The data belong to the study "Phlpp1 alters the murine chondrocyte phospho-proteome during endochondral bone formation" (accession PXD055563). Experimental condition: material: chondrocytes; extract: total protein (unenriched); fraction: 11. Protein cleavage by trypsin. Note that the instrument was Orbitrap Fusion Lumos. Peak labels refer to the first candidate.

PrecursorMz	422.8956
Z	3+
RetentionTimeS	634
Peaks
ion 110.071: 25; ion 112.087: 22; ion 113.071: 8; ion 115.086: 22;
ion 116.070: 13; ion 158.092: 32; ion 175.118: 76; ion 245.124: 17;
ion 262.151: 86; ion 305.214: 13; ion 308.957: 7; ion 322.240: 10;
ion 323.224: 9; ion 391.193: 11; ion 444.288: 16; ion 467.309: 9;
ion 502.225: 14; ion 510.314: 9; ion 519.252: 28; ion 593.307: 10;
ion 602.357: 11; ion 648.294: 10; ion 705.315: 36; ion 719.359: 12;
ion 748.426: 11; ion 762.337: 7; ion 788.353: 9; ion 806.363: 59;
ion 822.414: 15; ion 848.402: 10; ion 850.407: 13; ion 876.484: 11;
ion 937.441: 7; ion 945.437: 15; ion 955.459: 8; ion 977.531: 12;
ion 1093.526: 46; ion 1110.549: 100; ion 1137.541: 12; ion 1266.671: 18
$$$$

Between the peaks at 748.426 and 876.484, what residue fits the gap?
With a residue mass of 128.059, glutamine (Q) matches the gap of 128.058.

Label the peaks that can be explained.
* 112.087 = imm(R-NH3)
* 158.092 = y1-NH3
* 175.118 = y1
* 245.124 = y2-NH3
* 262.151 = y2
* 305.214 = cleaved tag
* 391.193 = y3
* 502.225 = y4-NH3
* 519.252 = y4
* 602.357 = b3-NH3
* 648.294 = y5
* 705.315 = y6
* 748.426 = b4
* 788.353 = y7-H2O
* 806.363 = y7
* 876.484 = b5
* 1266.671 = precursor

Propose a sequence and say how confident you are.
1. (tmtpro)-RTGEQESR, 99%

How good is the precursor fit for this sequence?
The calculated value is m/z 422.8956, and the resulting error is +0.1 ppm.

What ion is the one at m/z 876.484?
For m/z 876.484, the assignment is b5: the first 5 residues (RTGEQ), charge 1+.

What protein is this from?
A-kinase anchor protein 9 (Akap9, Q70FJ1), residues 2659 to 2666.